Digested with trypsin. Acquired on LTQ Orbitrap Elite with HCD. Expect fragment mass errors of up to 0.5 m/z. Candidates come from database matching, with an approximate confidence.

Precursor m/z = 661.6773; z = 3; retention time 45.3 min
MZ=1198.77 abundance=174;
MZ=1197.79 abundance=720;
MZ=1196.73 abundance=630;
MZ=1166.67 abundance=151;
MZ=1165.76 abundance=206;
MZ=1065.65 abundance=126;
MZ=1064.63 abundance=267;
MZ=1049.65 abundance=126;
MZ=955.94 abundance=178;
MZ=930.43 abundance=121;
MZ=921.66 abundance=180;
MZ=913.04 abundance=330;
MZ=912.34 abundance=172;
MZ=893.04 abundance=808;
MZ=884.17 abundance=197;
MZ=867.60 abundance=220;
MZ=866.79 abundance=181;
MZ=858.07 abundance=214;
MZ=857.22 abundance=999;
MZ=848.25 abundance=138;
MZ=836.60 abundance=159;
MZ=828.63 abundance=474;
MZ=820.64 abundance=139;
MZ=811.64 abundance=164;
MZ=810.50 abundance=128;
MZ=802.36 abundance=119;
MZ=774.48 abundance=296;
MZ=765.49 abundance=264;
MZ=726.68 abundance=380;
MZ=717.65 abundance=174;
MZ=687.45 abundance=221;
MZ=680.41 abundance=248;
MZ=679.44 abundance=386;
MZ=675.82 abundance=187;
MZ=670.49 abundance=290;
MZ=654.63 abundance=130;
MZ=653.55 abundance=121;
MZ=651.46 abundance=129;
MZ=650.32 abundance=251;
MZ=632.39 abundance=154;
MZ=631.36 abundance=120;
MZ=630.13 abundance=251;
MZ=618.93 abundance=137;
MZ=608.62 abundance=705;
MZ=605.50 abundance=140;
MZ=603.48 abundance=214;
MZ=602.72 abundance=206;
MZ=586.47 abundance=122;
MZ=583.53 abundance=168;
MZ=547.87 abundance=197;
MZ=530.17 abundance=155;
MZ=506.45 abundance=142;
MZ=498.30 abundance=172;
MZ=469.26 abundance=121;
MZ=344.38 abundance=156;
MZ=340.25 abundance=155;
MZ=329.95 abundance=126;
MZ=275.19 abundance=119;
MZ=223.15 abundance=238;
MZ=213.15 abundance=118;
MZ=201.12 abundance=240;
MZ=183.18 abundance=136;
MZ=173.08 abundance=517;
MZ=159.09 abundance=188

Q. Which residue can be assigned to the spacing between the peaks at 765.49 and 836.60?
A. That is a gap of 71.11, so it matches alanine (A) (residue mass 71.04).

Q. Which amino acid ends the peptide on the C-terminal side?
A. Residue: lysine (K).

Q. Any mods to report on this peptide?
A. None to report.

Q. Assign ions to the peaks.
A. 275.19 -> y2 | 650.32 -> y5 | 765.49 -> y6 | 836.60 -> y7 | 1064.63 -> y9 | 1165.76 -> y10 | 583.53 -> y10++ | 618.93 -> y11++ | 675.82 -> y12++ | 726.68 -> y13++ | 828.63 -> y15++ | 857.22 -> y16++ | 651.46 -> y5 isotope | 1065.65 -> y9 isotope | 1166.67 -> y10 isotope

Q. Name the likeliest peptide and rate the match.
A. AAQGGFTNATDIADYLVKK
Assignment confidence: very strong
Also possible: none close

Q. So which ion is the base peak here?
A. Peak m/z 857.22 -> y16++: the last 16 residues (GGFTNATDIADYLVKK), charge 2+.

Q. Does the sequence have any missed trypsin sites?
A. Missed cleavage count: 1; located after K18.

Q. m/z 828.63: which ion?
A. m/z 828.63 is assigned as y15++, that is, the last 15 residues (GFTNATDIADYLVKK), charge 2+.